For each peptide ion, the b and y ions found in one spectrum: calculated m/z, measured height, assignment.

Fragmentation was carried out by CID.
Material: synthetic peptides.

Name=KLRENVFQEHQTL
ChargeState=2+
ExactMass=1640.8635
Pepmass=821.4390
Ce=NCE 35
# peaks
[361.208, 20] (y3)
[398.287, 20] (b3)
[498.267, 90] (y4)
[527.330, 20] (b4)
[572.809, 10] (b9++)
[627.310, 110] (y5)
[641.373, 250] (b5)
[700.849, 40] (y11++)
[705.368, 1000] (b11++)
[740.441, 140] (b6)
[755.368, 300] (y6)
[757.392, 120] (y12++)
[887.510, 140] (b7)
[902.437, 100] (y7)
[1001.505, 20] (y8)
[1015.568, 200] (b8)
[1115.548, 30] (y9)
[1144.611, 310] (b9)
[1244.591, 20] (y10)
[1281.670, 190] (b10)

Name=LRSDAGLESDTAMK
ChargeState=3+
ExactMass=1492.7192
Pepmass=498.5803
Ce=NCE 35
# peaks
[175.099, 27] (y3++)
[272.148, 54] (b5++)
[278.153, 54] (y2)
[300.659, 54] (b6++)
[326.652, 54] (y6++)
[349.190, 54] (y3)
[357.224, 729] (b3)
[391.173, 216] (y7++)
[421.722, 1000] (b8++)
[447.715, 135] (y8++)
[450.238, 189] (y4)
[465.238, 243] (b9++)
[472.251, 108] (b4)
[476.226, 135] (y9++)
[511.745, 27] (y10++)
[522.751, 81] (b10++)
[543.289, 54] (b5)
[565.265, 162] (y5)
[573.275, 27] (b11++)
[600.310, 324] (b6)
[608.794, 54] (b12++)
[652.297, 676] (y6)
[674.314, 270] (b13++)
[690.825, 135] (y13++)
[713.394, 297] (b7)
[781.340, 351] (y7)

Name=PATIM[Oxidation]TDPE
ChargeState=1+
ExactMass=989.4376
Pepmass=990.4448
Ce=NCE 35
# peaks
[383.229, 10] (b4)
[530.264, 50] (b5)
[608.223, 30] (y5)
[631.312, 10] (b6)
[721.307, 20] (y6)
[746.339, 1000] (b7)
[843.392, 20] (b8)

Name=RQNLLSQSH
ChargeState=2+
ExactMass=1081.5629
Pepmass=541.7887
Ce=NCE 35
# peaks
[156.077, 160] (y1)
[243.109, 310] (y2)
[285.167, 30] (b2)
[313.193, 20] (b5++)
[356.709, 10] (b6++)
[371.167, 50] (y3)
[399.210, 70] (b3)
[458.199, 450] (y4)
[464.254, 90] (b8++)
[512.294, 240] (b4)
[571.283, 120] (y5)
[625.378, 690] (b5)
[684.367, 50] (y6)
[712.410, 220] (b6)
[798.410, 20] (y7)
[840.469, 710] (b7)
[926.469, 20] (y8)
[927.501, 1000] (b8)